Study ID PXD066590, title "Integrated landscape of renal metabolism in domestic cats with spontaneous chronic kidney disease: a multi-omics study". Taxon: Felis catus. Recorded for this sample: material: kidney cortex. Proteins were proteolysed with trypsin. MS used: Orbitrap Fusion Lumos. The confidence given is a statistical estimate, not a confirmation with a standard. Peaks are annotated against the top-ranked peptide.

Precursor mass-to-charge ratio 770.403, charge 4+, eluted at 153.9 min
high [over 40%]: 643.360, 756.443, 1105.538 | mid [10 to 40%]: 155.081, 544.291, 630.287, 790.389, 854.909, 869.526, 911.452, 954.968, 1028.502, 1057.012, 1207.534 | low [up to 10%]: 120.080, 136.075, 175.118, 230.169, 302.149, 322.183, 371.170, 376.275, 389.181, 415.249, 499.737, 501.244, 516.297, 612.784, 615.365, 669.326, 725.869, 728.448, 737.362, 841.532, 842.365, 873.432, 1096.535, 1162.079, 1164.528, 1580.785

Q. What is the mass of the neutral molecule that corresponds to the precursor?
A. Computed: 3077.583 Da. Method: (m/z − 1.00728) × 4.

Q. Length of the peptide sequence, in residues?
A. Peptide length = 24 residues.

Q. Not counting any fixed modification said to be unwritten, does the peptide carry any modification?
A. Yes. Modification entry: a TMT 6/10/11-plex tag on the N-terminus.

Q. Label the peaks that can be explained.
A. 120.080: imm(F), 136.075: imm(Y), 155.081: internal PG, 175.118: y1, 230.169: cleaved tag, 302.149: internal PGF, 389.181: internal PGFS, 415.249: b2, 499.737: y7++, 501.244: y3, 516.297: a3, 544.291: b3, 612.784: y9++, 615.365: a4, 630.287: y4, 643.360: b4, 669.326: y10++, 725.869: y11++, 728.448: a5, 737.362: y18+++, 756.443: b5, 790.389: y12++, 841.532: a6, 842.365: y6, 854.909: y13++, 869.526: b6, 911.452: y14++, 954.968: y15++, 1028.502: y16++, 1057.012: y17++, 1096.535: y18-H2O++, 1105.538: y18++, 1162.079: y19++, 1207.534: y9-NH3

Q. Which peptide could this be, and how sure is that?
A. [TMT6plex]-GQEVLIPGFSIEELLPERPDEYYR - 0.99

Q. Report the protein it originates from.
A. Carbonic anhydrase (CA12, A0ABI7ZJ38), residues 196 to 219.

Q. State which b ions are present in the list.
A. b2, b3, b4, b5 and b6.

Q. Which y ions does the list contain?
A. y1, y3, y4, y6, y7, y9, y10, y11, y12, y13, y14, y15, y16, y17, y18 and y19.